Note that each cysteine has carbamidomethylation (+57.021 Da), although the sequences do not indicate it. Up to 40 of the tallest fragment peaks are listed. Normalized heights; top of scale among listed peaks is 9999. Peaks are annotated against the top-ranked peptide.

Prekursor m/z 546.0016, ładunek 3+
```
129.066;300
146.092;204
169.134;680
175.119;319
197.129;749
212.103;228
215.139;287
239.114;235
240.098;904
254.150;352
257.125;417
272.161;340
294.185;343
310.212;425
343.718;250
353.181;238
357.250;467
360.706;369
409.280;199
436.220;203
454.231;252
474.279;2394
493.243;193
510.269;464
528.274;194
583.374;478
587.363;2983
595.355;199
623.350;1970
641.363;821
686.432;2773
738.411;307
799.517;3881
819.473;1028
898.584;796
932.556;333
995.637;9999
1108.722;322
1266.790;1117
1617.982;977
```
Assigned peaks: 169.134 [int PV-CO] | 175.119 [y1] | 197.129 [int PV] | 215.139 [int LT] | 239.114 [b2-H2O] | 240.098 [b2-NH3] | 254.150 [int LTG-H2O] | 257.125 [b2] | 272.161 [int LTG] | 294.185 [y5++] | 310.212 [int IPV] | 343.718 [y6++] | 353.181 [b3-NH3] | 409.280 [int PVLV] | 454.231 [b4-NH3] | 474.279 [y4] | 510.269 [b5-H2O] | 528.274 [b5] | 583.374 [y11++] | 587.363 [y5] | 623.350 [b6-H2O] | 641.363 [b6] | 686.432 [y6] | 738.411 [b7] | 799.517 [y7] | 819.473 [b8-H2O] | 898.584 [y8] | 932.556 [b9-H2O] | 995.637 [y9] | 1108.722 [y10] | 1266.790 [y12]
Likeliest peptide: QQLTGIPVLVLGNKR
Assignment confidence: high, 99%
Modifications: none
Matched intensity: 92%
Backbone bonds with an ion: 11 of 14
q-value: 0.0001
Stretches of unproven order: G12-K14

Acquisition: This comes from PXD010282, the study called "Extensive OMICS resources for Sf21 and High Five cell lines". The study covers Spodoptera frugiperda and Trichoplusia ni. The sample: strain: High Five; material: cells; extract: tryptic peptides, high pH reversed-phase prefractionated; method: MaxQuant Andromeda peak list, HCD FTMS. Digest: trypsin. Multiply charged fragments may be listed at their singly charged m/z, since the data were charge-deconvoluted.